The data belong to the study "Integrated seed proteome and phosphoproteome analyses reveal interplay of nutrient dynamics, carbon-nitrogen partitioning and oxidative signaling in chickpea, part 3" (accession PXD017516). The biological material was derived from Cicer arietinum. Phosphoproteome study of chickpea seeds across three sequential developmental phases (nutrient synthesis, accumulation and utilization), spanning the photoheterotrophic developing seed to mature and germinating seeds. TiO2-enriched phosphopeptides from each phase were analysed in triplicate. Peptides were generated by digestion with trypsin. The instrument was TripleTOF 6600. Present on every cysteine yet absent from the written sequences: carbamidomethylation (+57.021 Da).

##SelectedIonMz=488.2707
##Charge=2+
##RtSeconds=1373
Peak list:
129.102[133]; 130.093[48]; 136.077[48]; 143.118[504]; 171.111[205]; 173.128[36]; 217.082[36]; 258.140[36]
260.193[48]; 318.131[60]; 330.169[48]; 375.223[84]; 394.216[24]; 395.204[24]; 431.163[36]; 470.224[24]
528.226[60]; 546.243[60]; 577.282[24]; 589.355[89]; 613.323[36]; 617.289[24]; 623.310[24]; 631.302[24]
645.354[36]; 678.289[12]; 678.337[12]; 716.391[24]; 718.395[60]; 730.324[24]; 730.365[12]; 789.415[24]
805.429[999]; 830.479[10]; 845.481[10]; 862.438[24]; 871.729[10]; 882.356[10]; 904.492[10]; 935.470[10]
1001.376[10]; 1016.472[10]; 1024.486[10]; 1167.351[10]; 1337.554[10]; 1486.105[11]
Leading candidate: AVSETLDLK - 99%
Modified residues: none
Molecular formula: C42H74N10O16
Theoretical neutral mass: 974.5284 Da
Cleavages seen: 6 of 8
From protein: Dynamin-related protein 5A (LOC101496451, A0A1S2YEG4)
Residues: 440-448
Protein's organism: Cicer arietinum
Stretches of unproven order: T5-L6, L8-K9
Peak identities: 260.193 y2 +LK; 375.223 y3 +D; 589.355 y5 +TL; 718.395 y6 +E; 805.429 y7 +S; 904.492 y8 +V; 171.111 b2 +AV; 258.140 b3 +S; 129.102 y1-H2O; 394.216 y7-H2O++; 470.224 b5-H2O; 143.118 a2; 217.082 internal-SE